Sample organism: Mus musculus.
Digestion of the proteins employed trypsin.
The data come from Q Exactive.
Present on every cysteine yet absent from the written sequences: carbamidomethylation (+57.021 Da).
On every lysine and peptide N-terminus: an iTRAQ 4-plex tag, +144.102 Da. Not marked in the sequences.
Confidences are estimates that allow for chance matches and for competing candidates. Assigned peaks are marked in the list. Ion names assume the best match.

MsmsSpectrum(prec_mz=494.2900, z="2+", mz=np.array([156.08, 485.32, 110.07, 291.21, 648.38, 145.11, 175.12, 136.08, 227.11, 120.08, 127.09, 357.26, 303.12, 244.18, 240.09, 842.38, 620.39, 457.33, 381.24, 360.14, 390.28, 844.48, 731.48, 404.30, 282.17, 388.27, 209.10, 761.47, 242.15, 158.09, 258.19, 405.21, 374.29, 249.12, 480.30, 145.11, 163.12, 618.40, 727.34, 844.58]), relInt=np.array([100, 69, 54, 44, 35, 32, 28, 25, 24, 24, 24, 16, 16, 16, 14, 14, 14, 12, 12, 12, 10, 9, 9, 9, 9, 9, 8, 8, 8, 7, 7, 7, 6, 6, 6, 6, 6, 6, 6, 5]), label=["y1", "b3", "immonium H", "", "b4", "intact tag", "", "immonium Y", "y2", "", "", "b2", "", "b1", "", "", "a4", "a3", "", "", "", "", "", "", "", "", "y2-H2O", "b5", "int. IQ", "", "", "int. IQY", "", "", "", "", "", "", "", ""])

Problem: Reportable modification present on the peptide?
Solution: No, none to report.

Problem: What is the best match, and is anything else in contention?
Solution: VIQYLAH
Assignment confidence: 99%

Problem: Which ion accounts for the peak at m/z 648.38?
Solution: The identity of the m/z 648.38 peak is b4: the first 4 residues (VIQY), charge 1+.